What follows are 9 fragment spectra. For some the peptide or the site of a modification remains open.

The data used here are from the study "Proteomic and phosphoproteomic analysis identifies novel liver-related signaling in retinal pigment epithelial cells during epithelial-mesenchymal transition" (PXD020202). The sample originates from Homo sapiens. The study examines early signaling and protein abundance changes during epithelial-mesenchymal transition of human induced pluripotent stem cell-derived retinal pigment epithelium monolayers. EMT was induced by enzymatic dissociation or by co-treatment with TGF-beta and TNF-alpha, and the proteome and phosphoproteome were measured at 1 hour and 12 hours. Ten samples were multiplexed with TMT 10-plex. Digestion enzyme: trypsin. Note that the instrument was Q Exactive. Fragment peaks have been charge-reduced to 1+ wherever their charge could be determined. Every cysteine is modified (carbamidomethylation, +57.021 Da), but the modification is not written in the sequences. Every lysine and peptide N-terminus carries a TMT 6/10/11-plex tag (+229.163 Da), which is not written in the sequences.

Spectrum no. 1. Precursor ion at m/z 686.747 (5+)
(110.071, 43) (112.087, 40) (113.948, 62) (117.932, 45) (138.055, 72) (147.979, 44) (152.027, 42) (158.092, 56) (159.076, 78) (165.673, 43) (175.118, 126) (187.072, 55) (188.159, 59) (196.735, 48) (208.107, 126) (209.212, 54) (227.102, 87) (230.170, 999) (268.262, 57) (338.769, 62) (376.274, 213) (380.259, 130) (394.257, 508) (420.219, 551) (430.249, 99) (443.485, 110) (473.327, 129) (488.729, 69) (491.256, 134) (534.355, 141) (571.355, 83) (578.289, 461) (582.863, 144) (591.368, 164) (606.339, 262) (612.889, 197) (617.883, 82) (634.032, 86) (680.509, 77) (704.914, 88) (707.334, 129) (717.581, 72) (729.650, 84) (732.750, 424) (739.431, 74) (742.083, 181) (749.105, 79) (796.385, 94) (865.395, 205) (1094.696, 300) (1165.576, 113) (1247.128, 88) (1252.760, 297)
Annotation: 230.170 = cleaved tag; 420.219 = y4; 394.257 = b3++; 578.289 = y6; 1094.696 = b6; 1252.760 = b8; 865.395 = y9; 591.368 = b7++; 491.256 = y5; 707.334 = y7; 175.118 = y1; 430.249 = b2; 704.914 = b10-H3PO4++; 227.102 = int(PE); 617.883 = b8-H2O++; 159.076 = int(SA); 158.092 = y1-NH3; 187.072 = int(GE); 112.087 = immonium R-NH3
Top hit: AEKPPLSASS(ph)PQQRPPEPETGESAGTSR
Probability correct: 65%
Runners-up: AEKPPLSAS(ph)SPQQRPPEPETGESAGTSR [25%]
Localization is not certain.
Measured neutral mass: 3428.699 Da

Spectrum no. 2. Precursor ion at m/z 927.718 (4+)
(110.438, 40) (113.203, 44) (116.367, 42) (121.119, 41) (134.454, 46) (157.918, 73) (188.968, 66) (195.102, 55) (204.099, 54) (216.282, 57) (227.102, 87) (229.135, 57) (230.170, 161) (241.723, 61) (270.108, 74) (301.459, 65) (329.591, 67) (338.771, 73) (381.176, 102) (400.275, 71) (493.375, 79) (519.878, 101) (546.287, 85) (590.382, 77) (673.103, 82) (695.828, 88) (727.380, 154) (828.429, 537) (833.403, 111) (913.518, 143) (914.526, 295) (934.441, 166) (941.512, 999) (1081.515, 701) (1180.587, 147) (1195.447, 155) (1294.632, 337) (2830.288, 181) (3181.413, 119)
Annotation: 941.512 = b7; 1081.515 = y9; 828.429 = b6; 1294.632 = y11; 934.441 = y8; 230.170 = cleaved tag; 727.380 = b5; 1180.587 = y10; 913.518 = a7; 833.403 = y7; 381.176 = int(PGPE); 227.102 = int(PE); 546.287 = y4; 270.108 = int(GPD); 400.275 = b2
Top hit: LGPDDTLPGPELSAEPDGPLNVNVFTSAEELER
Probability correct: 90%
Runners-up: n/a
Mods: only the fixed ones; Measured neutral mass: 3706.843 Da

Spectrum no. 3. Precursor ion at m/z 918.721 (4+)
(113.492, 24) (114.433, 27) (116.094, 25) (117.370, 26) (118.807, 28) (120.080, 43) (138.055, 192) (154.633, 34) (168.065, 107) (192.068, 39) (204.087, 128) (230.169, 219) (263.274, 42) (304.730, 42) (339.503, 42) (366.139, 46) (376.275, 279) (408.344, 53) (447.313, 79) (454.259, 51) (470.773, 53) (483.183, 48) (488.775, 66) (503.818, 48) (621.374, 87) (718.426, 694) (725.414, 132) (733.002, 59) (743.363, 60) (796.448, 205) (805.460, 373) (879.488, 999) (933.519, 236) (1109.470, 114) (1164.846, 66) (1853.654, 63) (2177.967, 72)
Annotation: 879.488 = b7-H3PO4; 718.426 = y5; 805.460 = y6; 376.275 = y1; 933.519 = y7; 230.169 = cleaved tag; 796.448 = b6; 725.414 = b5; 621.374 = y4; 447.313 = y2; 488.775 = b8-H3PO4++; 454.259 = b2
Top hit: HSVTAAT(ph)PPPSPTSGESGDLLSNLLQSPSSAK
Probability correct: 75%
Runners-up: HSVTAATPPPS(ph)PTSGESGDLLSNLLQSPSSAK [5%]; other [20%]
Localization is not certain.
Measured neutral mass: 3670.855 Da

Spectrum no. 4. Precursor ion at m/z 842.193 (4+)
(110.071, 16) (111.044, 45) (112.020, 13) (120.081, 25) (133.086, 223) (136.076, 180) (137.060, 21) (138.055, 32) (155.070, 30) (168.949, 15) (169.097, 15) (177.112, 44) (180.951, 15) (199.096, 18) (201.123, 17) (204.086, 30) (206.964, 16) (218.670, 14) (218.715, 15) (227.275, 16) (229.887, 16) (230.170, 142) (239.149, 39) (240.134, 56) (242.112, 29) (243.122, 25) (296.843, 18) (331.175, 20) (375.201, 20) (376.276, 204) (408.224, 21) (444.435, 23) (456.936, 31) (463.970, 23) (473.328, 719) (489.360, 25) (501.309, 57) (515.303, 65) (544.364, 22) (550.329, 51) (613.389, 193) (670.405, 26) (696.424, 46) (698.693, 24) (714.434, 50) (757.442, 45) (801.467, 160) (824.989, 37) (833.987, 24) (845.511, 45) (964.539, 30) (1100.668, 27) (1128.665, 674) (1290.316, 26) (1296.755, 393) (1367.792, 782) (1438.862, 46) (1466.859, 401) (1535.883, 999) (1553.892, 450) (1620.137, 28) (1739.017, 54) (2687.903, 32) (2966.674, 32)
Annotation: 1535.883 = b11-H2O; 1367.792 = b9; 473.328 = y2; 1128.665 = b6; 1553.892 = b11; 1466.859 = b10; 1296.755 = b8; 376.276 = y1; 613.389 = y4-H3PO4; 136.076 = immonium Y; 801.467 = y6-H3PO4; 230.170 = cleaved tag; 515.303 = b5++; 240.134 = int(PAA); 714.434 = y5-H3PO4; 1438.862 = a10; 845.511 = b3; 824.989 = b12-H2O++; 1100.668 = a6; 833.987 = b12++; 544.364 = y3; 201.123 = int(SL); 169.097 = int(PA)
Top hit: KEEPSVPAAVSLATNSTYYSTS(ph)APK
Probability correct: 95%
Runners-up: n/a
Mods: phosphorylation on S22; Measured neutral mass: 3364.743 Da

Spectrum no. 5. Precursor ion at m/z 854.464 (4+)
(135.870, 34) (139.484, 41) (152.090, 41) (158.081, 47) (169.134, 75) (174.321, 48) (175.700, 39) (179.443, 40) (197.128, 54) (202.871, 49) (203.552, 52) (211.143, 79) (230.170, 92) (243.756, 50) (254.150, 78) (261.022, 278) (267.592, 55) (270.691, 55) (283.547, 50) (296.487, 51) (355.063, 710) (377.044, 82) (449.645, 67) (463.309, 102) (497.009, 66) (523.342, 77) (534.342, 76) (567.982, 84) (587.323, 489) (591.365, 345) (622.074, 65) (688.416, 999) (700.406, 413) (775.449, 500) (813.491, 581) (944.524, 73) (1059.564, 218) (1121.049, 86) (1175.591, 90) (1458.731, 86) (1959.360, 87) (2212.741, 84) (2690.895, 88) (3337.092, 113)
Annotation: 688.416 = y5; 813.491 = b5; 775.449 = y6; 587.323 = b3; 700.406 = b4; 591.365 = y4; 1059.564 = b7; 463.309 = y2; 230.170 = cleaved tag; 211.143 = int(PL); 254.150 = int(PVG); 534.342 = y3; 169.134 = int(PV-CO); 944.524 = b6; 197.128 = int(PV)
Top hit: LEDILMDDTLSPVGVTDPLLSSVSPGASK
Probability correct: 90%
Runners-up: n/a
Mods: only the fixed ones; Measured neutral mass: 3413.827 Da

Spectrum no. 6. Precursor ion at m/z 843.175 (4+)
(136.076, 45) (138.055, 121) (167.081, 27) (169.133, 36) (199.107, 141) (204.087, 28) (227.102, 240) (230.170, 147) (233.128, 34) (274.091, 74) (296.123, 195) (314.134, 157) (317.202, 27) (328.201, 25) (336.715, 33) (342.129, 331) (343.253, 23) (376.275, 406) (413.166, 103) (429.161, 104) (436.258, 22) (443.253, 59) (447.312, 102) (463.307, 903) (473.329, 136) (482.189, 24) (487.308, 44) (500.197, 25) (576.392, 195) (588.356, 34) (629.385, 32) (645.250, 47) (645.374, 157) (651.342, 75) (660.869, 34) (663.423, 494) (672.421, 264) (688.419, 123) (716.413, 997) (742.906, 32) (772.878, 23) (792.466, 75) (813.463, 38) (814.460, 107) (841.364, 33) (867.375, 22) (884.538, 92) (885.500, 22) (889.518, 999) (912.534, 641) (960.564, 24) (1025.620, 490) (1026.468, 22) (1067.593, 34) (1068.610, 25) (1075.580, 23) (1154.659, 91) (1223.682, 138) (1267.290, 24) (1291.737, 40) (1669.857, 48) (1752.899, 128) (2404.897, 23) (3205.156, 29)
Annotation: 889.518 = y6; 716.413 = b6; 463.307 = y2; 912.534 = b8; 663.423 = y4; 1025.620 = b9; 376.275 = y1; 342.129 = int(PED); 227.102 = int(PE); 296.123 = int(SPE-H2O); 576.392 = y3; 314.134 = int(SPE); 645.374 = b5; 230.170 = cleaved tag; 199.107 = int(PE-CO); 1223.682 = b11-H3PO4; 688.419 = a6; 429.161 = int(SPED); 413.166 = int(PEDA); 884.538 = a8; 1154.659 = b10; 651.342 = y10++; 792.466 = y5; 1669.857 = b15-H3PO4; 136.076 = immonium Y; 487.308 = b3; 813.463 = b7; 588.356 = b4; 317.202 = b1; 960.564 = y7; 1075.580 = y8; 436.258 = y6-H2O++
Top hit: SLGTGAPVIES(ph)PYGETISPEDAPESISK
Probability correct: 98%
Runners-up: n/a
Mods: phosphorylation on S11; Measured neutral mass: 3368.671 Da

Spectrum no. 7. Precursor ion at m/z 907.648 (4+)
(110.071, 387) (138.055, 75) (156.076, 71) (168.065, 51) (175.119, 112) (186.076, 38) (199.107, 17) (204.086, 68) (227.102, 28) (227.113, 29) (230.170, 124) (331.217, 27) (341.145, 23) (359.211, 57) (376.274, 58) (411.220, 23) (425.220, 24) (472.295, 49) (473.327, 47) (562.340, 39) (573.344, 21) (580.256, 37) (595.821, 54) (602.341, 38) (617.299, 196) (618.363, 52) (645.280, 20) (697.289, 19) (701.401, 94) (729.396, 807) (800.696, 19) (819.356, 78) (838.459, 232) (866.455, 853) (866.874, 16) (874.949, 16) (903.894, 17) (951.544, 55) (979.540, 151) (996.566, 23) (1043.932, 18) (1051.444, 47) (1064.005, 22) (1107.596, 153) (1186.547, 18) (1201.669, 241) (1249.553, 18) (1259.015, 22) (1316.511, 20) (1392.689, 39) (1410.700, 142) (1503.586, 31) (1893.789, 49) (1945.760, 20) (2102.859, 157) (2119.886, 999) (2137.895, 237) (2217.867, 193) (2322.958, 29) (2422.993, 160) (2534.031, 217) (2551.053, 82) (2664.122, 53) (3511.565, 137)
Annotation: 2119.886 = y18-H3PO4; 866.455 = b5; 729.396 = b4; 110.071 = immonium H; 838.459 = a5; 617.299 = y5; 2217.867 = y18; 2422.993 = y21-H3PO4; 1107.596 = b7; 979.540 = b6; 1410.700 = b10; 230.170 = cleaved tag; 175.119 = y1; 701.401 = a4; 2551.053 = y22-H3PO4; 819.356 = y7; 359.211 = b1; 951.544 = a6; 595.821 = b8-H2O++; 2664.122 = y23-H3PO4; 472.295 = b2; 1893.789 = y16-H3PO4; 1392.689 = b10-H2O; 580.256 = y10-H3PO4++; 227.102 = int(PE); 331.217 = a1; 425.220 = b5-NH3++; 341.145 = int(PEN); 573.344 = a3; 1316.511 = y22-NH3++; 199.107 = int(PE-CO)
Top hit: ELEQHIQTSDPENFQSEERS(ph)DSDVNNDR
Probability correct: 85%
Runners-up: other [15%]
Mods: phosphorylation on S20; Measured neutral mass: 3626.563 Da

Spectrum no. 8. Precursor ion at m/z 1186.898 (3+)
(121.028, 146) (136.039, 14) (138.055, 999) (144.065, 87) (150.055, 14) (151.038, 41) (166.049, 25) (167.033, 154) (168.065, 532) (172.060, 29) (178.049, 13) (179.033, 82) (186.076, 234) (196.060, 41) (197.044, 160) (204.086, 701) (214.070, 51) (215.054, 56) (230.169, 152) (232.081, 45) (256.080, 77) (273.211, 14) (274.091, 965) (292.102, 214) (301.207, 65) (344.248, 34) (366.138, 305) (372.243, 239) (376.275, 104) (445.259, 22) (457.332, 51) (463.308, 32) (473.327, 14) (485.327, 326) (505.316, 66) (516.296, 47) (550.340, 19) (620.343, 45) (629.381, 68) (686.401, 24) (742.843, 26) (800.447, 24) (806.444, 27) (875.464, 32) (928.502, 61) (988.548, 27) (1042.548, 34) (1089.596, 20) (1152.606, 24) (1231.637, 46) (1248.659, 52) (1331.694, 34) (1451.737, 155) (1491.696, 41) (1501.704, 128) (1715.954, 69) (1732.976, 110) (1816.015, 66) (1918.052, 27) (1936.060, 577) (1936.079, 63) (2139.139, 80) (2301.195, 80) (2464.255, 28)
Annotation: 230.169 = cleaved tag; 1501.704 = b12; 376.275 = y1; 629.381 = b4; 505.316 = y2; 928.502 = b7; 516.296 = b3; 620.343 = y3; 1491.696 = y12-H3PO4; 1042.548 = b8; 875.464 = y6-H3PO4; 806.444 = y5; 988.548 = y7-H3PO4; 686.401 = b5; 800.447 = b6; 445.259 = b2; 1089.596 = y8-H3PO4
Top hit: SQALGNQNSENEILLEGDDDTLS(ph)SVDEK
Probability correct: 80%
Runners-up: other [20%]
Measured neutral mass: 3557.672 Da

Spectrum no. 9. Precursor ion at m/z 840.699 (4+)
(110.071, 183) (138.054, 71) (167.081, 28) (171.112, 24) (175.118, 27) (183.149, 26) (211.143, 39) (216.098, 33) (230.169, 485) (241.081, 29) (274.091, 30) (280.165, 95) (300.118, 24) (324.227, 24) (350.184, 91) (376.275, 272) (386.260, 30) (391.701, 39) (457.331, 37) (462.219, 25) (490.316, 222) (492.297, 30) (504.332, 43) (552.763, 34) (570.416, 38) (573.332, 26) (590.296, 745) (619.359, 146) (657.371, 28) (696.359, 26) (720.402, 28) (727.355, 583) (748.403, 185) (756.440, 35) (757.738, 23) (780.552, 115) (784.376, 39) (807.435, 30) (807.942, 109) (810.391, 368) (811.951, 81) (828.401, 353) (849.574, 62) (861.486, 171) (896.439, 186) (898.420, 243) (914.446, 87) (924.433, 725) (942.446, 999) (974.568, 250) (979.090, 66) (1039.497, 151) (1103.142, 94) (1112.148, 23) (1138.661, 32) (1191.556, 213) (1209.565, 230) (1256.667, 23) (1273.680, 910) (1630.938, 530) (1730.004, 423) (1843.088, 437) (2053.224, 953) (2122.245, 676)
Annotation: 942.446 = b7; 2053.224 = y14; 1273.680 = y9; 590.296 = b4; 924.433 = b7-H2O; 2122.245 = y15-H3PO4; 727.355 = b5; 1630.938 = y10; 230.169 = cleaved tag; 1843.088 = y12; 1730.004 = y11; 810.391 = b6-H2O; 828.401 = b6; 376.275 = y1; 974.568 = y6; 1209.565 = b10-H3PO4; 490.316 = y2; 748.403 = y4; 110.071 = immonium H; 861.486 = y5; 1039.497 = b8; 619.359 = y3; 780.552 = int(PLLVK); 914.446 = a7; 211.143 = int(PL); 570.416 = int(LVK); 457.331 = int(VK); 216.098 = int(TN); 657.371 = int(KPSD); 183.149 = int(PL-CO); 300.118 = int(PSD); 324.227 = int(PLL); 1112.148 = y16-H3PO4++
Top hit: TGSDHTNPTS(ph)PLLVKPSDLLEENK
Probability correct: 90%
Runners-up: TGSDHTNPT(ph)SPLLVKPSDLLEENK [10%]
Localization is not certain.
Mods: phosphorylation on S10; Measured neutral mass: 3358.767 Da